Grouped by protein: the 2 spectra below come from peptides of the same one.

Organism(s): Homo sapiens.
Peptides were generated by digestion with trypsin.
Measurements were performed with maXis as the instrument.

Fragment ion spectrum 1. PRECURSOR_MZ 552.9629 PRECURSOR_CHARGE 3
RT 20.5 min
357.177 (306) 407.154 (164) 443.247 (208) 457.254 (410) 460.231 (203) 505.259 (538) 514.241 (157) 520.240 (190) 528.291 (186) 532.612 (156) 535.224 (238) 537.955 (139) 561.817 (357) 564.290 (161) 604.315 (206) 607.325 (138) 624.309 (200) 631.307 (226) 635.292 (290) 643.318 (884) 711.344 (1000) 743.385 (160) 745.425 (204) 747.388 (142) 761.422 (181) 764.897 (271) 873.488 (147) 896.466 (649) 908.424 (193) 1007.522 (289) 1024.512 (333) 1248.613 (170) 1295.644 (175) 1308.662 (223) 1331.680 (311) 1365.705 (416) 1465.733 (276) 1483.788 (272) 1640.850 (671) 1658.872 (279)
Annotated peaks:
m/z 624.309: y4
m/z 711.344: y5 +S
m/z 896.466: y6 +K[+57.0215]
m/z 561.817: y8²⁺ +LL
m/z 1365.705: y10 +NE
m/z 764.897: y11²⁺ +Y
m/z 761.422: b6
m/z 631.307: b5-NH3
m/z 747.388: b11-NH3²⁺
m/z 357.177: int(NEL)
m/z 407.154: int(YNE)
m/z 520.240: int(YNEL)
Proposed peptide: KYNELLK[+57.0215]SYQWK
Probability: 0.90
Lower-ranked matches: none close

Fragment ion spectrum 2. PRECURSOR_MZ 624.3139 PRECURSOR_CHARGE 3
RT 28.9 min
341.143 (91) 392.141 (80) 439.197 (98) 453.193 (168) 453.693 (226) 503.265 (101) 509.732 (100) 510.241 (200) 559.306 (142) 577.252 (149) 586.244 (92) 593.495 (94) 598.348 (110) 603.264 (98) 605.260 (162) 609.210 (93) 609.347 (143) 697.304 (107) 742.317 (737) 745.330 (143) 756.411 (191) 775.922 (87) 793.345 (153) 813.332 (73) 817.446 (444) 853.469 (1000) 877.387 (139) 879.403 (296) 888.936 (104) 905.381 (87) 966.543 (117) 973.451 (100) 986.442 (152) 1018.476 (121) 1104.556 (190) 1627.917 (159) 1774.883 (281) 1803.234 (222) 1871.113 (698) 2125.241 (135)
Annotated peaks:
m/z 609.347: y5
m/z 756.411: y6 +F
m/z 853.469: y7 +P
m/z 966.543: y8 +L
m/z 341.143: b3 +PQD
m/z 605.260: b5 +TY
m/z 742.317: b6 +H
m/z 905.381: b7 +Y
m/z 453.193: b7²⁺
m/z 1018.476: b8 +L
m/z 509.732: b8²⁺
m/z 877.387: a7
Proposed peptide: PQDTYHYLPFSLPHR
Probability: 0.99
Lower-ranked matches: none close

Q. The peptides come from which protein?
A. Clusterin (CLU, P10909).

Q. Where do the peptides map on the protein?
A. PQDTYHYLPFSLPHR (200-214), KYNELLKSYQWK (340-351).

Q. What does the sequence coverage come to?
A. 6% coverage, from 27 of 449 residues.